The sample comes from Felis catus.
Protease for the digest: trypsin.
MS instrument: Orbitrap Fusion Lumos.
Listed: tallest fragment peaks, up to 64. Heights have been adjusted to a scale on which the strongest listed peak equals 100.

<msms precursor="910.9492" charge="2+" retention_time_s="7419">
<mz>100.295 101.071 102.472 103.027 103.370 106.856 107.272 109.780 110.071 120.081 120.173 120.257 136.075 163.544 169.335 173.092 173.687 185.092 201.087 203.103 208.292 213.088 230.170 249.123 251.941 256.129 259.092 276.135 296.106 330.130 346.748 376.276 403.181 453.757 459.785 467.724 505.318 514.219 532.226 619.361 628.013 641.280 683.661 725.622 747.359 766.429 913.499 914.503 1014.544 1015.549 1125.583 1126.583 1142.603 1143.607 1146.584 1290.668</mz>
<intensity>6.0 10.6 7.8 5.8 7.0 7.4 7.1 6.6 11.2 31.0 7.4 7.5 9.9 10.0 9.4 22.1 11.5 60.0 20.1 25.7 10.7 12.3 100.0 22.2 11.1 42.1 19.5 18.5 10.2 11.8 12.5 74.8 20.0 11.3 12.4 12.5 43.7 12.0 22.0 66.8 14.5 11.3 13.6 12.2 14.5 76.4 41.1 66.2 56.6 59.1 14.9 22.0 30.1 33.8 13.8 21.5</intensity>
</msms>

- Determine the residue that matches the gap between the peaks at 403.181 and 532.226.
  A gap of 129.045 fits glutamate (E), residue mass 129.043.

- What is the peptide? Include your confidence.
  TTAEEFQTFFNEK[+229.1629] (confidence 99%)

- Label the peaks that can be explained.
  101.071 (immonium Q); 120.081 (immonium F); 173.092 (internal TA); 185.092 (b2-H2O+); 201.087 (internal AE); 203.103 (b2+); 230.170 (cleaved tag); 249.123 (internal TF); 256.129 (b3-H2O+); 259.092 (internal EE); 276.135 (internal FQ); 330.130 (internal AEE); 376.276 (y1+); 403.181 (b4+); 505.318 (y2+); 514.219 (b5-H2O+); 532.226 (b5+); 619.361 (y3+); 766.429 (y4+); 913.499 (y5+); 1014.544 (y6+); 1015.549 (y6+ iso1); 1125.583 (y7-NH3+); 1142.603 (y7+); 1143.607 (y7+ iso1)

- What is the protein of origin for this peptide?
  Prothrombin (F2, A0ABI7XSQ2), residues 315 to 327.

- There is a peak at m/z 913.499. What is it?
  The peak at m/z 913.499 is assigned to y5+, which represents the last 5 residues (FFNEK), charge 1+.

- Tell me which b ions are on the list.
  b2, b4 and b5.

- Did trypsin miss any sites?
  None.